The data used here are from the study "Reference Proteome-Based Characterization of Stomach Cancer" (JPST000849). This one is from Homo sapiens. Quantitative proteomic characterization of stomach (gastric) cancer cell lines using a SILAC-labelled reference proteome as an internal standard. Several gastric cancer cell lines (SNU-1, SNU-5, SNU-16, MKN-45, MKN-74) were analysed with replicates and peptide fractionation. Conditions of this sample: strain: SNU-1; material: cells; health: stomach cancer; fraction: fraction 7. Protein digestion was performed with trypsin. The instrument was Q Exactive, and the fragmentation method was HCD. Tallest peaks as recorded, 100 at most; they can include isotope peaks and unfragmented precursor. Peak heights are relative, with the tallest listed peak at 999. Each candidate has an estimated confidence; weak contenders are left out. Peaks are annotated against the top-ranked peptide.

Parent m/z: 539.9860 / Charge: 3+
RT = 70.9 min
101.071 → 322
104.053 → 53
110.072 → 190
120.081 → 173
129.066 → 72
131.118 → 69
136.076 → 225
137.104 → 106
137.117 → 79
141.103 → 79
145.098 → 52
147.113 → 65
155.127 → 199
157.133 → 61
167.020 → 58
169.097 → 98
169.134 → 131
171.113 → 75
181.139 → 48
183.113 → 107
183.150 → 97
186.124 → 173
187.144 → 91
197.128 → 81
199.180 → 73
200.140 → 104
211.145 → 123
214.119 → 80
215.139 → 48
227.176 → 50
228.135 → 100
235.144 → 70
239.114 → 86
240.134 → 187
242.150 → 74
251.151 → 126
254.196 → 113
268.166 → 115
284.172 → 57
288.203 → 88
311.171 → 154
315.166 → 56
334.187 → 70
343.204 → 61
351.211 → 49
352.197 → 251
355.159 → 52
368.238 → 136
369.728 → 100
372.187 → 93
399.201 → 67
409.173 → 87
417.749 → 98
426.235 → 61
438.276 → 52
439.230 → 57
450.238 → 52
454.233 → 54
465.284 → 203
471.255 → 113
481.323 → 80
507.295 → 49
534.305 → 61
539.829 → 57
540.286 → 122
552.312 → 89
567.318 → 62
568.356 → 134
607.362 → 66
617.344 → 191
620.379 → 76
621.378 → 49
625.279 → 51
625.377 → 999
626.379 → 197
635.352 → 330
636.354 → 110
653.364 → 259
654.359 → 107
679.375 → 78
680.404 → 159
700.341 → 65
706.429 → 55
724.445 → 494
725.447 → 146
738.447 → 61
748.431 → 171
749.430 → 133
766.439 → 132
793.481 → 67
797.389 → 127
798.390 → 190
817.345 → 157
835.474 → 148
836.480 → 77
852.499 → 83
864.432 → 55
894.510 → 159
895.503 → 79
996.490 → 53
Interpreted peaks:
101.071 → immonium Q
110.072 → immonium H
137.117 → y1-H2O
155.127 → y1
186.124 → int. NV-CO
187.144 → a2
197.128 → b2-H2O
200.140 → int. QV-CO
214.119 → int. NV
215.139 → b2
228.135 → int. QV
239.114 → int. TH
242.150 → int. LQ
251.151 → int. HL
254.196 → y2
315.166 → int. SLN
334.187 → b3-H2O
351.211 → y3-NH3
352.197 → b3
368.238 → y3
372.187 → int. QVGS
417.749 → y8-H2O(2+)
439.230 → int. THLS
465.284 → b4
481.323 → y4
534.305 → precursor-NH3(3+)
552.312 → b5
568.356 → y5
607.362 → y6-H2O
617.344 → b12-NH3(2+)
625.377 → y6
626.379 → y6 M+1
635.352 → b6-H2O
636.354 → b6-H2O M+1
653.364 → b6
706.429 → y7-H2O
724.445 → y7
725.447 → y7 M+1
738.447 → a7
748.431 → b7-H2O
749.430 → b7-H2O M+1
766.439 → b7
835.474 → y8-NH3
836.480 → y8-NH3 M+1
852.499 → y8
894.510 → b8
First choice: ITHLSTLQVGSLNVK[+8.0142] 99%
Mods: a heavy SILAC label on K15
Monoisotopic mass: 1616.9341 Da
Mass error: +1.3 ppm
Share of listed intensity explained: 60%
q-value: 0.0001
Protein: Hydroxyacylglutathione hydrolase, mitochondrial (HAGH, Q16775)
Protein's organism: Homo sapiens
Neutral mass: 1616.936 Da
Order not fixed by the main ion series: I1-T2